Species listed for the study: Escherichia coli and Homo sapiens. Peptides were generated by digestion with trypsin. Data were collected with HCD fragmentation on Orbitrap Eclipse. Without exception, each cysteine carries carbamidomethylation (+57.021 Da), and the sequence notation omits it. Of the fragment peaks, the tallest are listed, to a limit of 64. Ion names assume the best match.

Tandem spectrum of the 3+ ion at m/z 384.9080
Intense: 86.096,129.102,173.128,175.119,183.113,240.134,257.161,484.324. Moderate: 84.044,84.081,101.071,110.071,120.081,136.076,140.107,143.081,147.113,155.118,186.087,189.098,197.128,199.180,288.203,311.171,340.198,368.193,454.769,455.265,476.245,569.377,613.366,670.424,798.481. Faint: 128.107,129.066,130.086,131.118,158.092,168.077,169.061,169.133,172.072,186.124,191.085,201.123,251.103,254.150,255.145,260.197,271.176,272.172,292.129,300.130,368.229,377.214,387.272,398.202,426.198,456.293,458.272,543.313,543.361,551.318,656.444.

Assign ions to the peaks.
175.119 y1 +R, 288.203 y2 +I, 387.272 y3 +V, 484.324 y4 +P, 613.366 y5 +E, 798.481 y7 +GK, 158.092 y1-NH3, 271.176 y2-NH3, 454.769 y8-H2O++, 455.265 y8-NH3++, 199.180 a2, 84.044 immonium E-H2O, 84.081 immonium K-NH3, 86.096 immonium L/I, 101.071 immonium Q

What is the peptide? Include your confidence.
LLQGKEPVIR [very strong]

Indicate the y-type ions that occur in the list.
y1, y2, y3, y4, y5 and y7.